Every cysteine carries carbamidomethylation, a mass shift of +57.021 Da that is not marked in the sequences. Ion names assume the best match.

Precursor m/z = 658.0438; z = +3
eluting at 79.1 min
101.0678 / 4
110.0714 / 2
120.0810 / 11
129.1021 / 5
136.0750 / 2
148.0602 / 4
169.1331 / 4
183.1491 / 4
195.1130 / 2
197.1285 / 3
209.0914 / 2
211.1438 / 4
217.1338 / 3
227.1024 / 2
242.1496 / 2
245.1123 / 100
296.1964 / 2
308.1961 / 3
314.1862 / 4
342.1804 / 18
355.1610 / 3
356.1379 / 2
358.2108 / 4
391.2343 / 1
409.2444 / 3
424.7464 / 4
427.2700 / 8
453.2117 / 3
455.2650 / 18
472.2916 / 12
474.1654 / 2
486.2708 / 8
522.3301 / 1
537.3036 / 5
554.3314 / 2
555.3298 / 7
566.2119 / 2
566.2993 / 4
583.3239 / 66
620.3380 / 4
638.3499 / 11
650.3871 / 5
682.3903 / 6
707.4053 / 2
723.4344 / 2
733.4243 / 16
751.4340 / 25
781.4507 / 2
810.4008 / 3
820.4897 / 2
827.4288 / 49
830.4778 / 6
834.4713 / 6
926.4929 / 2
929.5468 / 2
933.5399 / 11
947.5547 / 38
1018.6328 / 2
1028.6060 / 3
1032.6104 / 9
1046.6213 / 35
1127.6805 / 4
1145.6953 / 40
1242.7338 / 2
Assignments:
148.06 y1 +E
245.11 y2 +P
827.43 y7
926.49 y8 +V
211.14 b2 +IP
308.20 b3 +P
522.33 b5 +LT
650.39 b6 +Q
751.43 b7 +T
947.55 b9 +PV
1046.62 b10 +V
1145.70 b11 +V
1242.73 b12 +P
227.10 y2-H2O
355.16 y3-H2O
810.40 y7-NH3
733.42 b7-H2O
830.48 b8-H2O
929.55 b9-H2O
1028.61 b10-H2O
1127.68 b11-H2O
183.15 a2
723.43 a7
1018.63 a10
169.13 int PV-CO
195.11 int PP
197.13 int PV
242.15 int LQ
296.20 int PVV
342.18 int PPF
358.21 int PFL
409.24 int PPLT
455.27 int PPFL
486.27 int PFLQ
537.30 int PPLTQ
583.32 int PPFLQ
638.35 int PPLTQT
120.08 imm. F
Potential peptides:
1) IPPLTQTPVVVPPFLQPE	high
PTMs: none
Chemical formula: C95H150N20O25
Explained intensity: 82%
Source protein: Beta-casein (CSN2, P02666)
Residues: 89-106
Taxon: Bos taurus
Observed mass: 1971.110 Da
Order not shown by the fragments: I1-P2, L4-T5, P8-V9, P13-Q16

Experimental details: The sample was obtained from Mus musculus. Experimental condition: extract: 80% acetonitrile supernatant, HLB solid phase extraction, reduced and alkylated peptides. Proteolytic digestion was not part of the sample preparation. Instrument | Q Exactive.